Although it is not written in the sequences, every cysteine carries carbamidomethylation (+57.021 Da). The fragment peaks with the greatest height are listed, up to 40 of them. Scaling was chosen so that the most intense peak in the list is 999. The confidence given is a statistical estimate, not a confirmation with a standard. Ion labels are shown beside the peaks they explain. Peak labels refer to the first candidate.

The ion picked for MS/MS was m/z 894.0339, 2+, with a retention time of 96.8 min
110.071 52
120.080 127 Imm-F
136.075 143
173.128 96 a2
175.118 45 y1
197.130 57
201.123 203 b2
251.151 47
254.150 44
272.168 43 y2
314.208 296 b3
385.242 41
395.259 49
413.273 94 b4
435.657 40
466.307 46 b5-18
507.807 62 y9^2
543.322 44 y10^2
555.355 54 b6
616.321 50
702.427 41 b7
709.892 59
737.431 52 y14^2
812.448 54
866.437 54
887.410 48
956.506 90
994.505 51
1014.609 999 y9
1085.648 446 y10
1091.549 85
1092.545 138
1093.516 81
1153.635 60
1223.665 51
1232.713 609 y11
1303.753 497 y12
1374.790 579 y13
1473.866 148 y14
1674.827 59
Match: SLLVAAFAPTFIVGKPR
Certainty: 99%
Runners-up: none
Elemental formula: C86H139N21O20 | Mass error: +1.5 ppm | Intensity explained: 77% | Bond coverage: 9 of 16 | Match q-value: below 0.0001 | Species: Toxoplasma gondii | Precursor neutral mass: 1786.053 Da | Order taken from the database: S1-L2, P9-K15

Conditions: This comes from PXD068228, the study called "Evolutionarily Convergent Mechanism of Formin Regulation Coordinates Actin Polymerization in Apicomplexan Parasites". The origin of the sample is Toxoplasma gondii ME49. Bead-bound proteins boiled in reducing buffer, partly separated on 12% Bis-Tris gel, Coomassie-stained, excised, reduced, alkylated, trypsin-digested in gel; 2 h C18 nanoLC on Orbitrap Eclipse, data-dependent HCD MS2. Digested with trypsin. Instrument | Orbitrap Eclipse.